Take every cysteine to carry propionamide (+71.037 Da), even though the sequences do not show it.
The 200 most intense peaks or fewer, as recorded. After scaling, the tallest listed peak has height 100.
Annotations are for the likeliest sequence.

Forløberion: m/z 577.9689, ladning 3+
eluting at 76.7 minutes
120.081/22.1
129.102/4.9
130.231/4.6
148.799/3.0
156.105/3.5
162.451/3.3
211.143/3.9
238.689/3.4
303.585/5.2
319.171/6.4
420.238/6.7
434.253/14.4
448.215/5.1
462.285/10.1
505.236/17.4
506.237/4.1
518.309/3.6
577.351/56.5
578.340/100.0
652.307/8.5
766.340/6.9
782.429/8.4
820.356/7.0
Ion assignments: 319.171 y3 +GSR, 448.215 y4 +E, 505.236 y5 +G, 652.307 y6 +F, 766.340 y7 +N, 211.143 b2 +LP, 782.429 b7, 820.356 y8-17, 120.081 imm F, 506.237 y5 isotope
Peptide call: LPLTVEEIANFGEGSR
Estimated probability: 90%
Formula: C76H122N20O26; Monoisotopic mass: 1730.8839 Da; Precursor error: +0.6 ppm; Explained intensity: 29%; Bond coverage: 7 of 15; Measured neutral mass: 1730.885 Da

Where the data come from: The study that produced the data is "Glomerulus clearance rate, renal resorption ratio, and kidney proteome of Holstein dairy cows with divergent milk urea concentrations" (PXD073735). The sample was prepared from Bos taurus. Sample details: strain: German Holstein; material: kidney cortex and medulla; medium: total mixed ration, 15% crude protein. Cleavage enzyme: trypsin. Source instrument: Q Exactive HF.